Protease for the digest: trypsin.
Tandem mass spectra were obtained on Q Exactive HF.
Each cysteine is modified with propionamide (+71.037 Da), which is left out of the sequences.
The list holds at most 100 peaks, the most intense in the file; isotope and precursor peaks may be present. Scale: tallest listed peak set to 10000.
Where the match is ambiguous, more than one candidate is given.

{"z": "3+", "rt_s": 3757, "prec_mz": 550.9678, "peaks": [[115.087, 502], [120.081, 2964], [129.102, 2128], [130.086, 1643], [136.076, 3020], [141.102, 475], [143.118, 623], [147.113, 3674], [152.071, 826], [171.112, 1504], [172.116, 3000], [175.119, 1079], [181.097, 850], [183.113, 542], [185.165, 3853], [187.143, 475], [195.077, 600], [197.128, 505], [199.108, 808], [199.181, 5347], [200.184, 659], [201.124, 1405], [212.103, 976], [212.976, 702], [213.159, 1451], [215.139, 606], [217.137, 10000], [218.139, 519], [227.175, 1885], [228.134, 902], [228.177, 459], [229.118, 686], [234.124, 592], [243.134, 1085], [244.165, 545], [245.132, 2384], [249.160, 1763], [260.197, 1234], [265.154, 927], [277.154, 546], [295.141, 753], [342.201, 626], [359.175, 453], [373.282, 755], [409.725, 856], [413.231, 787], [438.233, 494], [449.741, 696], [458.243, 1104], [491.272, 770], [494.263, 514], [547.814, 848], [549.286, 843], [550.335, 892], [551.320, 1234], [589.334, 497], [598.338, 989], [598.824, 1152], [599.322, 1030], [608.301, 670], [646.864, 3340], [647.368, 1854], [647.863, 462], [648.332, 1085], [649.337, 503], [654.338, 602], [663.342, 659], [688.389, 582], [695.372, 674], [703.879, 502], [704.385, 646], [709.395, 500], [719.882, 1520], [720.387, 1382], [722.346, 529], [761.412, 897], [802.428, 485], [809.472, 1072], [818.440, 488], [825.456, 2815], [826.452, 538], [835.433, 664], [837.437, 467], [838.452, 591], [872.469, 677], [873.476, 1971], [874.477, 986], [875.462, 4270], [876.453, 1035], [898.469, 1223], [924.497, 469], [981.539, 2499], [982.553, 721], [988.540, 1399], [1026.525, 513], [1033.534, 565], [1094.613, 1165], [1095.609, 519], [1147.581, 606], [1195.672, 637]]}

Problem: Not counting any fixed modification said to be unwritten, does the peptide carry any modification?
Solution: No, there is none to report.

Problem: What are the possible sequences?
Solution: MLNPTLGVHEADLLK [99%]

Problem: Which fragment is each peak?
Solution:
mz,ion
147.113,y1
260.197,y2
373.282,y3
187.143,y3^2+
688.389,y6
413.231,y7^2+
981.539,y9
491.272,y9^2+
1094.613,y10
547.814,y10^2+
1195.672,y11
598.338,y11^2+
646.864,y12^2+
245.132,b2
359.175,b3
129.102,y1-18
130.086,y1-17
589.334,y11-18^2+
695.372,y13-17^2+
217.137,a2
342.201,internal-DLL
218.139,a2 isotope
647.368,y12^2+ isotope
1095.609,y10 isotope

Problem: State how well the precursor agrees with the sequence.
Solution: The calculated m/z equals 550.9676; accordingly, the error equals +0.3 ppm.

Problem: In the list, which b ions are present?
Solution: b2 and b3.

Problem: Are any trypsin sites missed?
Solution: None present.